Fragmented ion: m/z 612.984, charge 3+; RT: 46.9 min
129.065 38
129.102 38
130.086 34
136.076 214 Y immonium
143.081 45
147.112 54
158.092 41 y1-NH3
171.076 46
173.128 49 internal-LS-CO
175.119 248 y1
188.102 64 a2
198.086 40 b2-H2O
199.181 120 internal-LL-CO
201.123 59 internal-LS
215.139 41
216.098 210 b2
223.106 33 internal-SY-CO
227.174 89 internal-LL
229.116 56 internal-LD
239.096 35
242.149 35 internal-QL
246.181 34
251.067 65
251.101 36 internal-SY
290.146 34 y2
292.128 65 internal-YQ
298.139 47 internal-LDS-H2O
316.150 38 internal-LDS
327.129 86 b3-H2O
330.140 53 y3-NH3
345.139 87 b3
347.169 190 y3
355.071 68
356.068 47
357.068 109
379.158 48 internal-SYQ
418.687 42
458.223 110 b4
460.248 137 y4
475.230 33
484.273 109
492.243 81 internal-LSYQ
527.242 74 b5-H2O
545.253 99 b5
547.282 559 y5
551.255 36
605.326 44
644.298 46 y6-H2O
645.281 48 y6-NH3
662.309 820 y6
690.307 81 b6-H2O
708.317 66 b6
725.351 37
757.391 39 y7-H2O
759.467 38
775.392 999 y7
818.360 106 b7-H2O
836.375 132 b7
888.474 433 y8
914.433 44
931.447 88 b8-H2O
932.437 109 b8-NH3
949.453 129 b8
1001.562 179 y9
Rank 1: NTELSYQLLLDSIGDR, probability 99%
Mods: none | Formula: C79H129N21O29 | Monoisotopic mass: 1835.9265 Da | Bond coverage: 14 of 15 | Measured neutral mass: 1835.930 Da | Order not shown by the fragments: N1-T2

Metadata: Digestion enzyme: trypsin. Instrument = Orbitrap Fusion; fragmentation = HCD.